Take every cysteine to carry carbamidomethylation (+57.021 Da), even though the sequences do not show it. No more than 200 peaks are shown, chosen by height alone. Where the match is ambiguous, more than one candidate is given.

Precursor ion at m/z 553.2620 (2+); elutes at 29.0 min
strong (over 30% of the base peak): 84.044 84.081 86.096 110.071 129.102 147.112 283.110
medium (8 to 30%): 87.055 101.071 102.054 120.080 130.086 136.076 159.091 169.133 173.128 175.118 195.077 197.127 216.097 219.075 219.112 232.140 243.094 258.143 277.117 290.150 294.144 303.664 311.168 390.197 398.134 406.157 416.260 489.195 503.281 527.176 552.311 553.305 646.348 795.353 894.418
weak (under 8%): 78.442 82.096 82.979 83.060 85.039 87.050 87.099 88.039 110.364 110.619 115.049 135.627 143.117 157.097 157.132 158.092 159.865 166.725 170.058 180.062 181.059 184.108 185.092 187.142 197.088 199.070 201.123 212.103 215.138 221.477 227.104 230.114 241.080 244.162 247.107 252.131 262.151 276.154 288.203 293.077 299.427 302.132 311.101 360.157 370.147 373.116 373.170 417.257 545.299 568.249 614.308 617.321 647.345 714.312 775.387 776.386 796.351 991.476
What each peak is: 147.112 = y1; 276.154 = y2; 390.197 = y3; 503.281 = y4; 795.353 = y6; 894.418 = y7; 991.476 = y8; 212.103 = b2; 311.168 = b3; 129.102 = y1-H2O; 130.086 = y1-NH3; 258.143 = y2-H2O; 373.170 = y3-NH3; 614.308 = y5-H2O; 195.077 = b2-NH3; 294.144 = b3-NH3; 87.055 = a1; 184.108 = a2; 360.157 = PVM(diox) internal; 84.044 = imm(E-H2O); 84.081 = imm(K-NH3); 86.096 = imm(L/I); 102.054 = imm(E); 87.099 = imm(L/I) isotope; 796.351 = y6 isotope
Call: NPVM(diox)ELNEK (0.90)
Mods: dioxidation on M4 | Molecular formula: C45H76N12O18S | Calculated monoisotopic mass: 1104.5121 Da | Precursor error: -2.4 ppm | Share of listed intensity explained: 40% | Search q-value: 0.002 | Measured neutral mass: 1104.509 Da

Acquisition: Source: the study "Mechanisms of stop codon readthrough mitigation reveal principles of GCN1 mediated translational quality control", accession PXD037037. Species listed for the study: Caenorhabditis elegans and Homo sapiens. Proteins were proteolysed with trypsin. Fragment spectra were generated by HCD and measured on Q Exactive HF.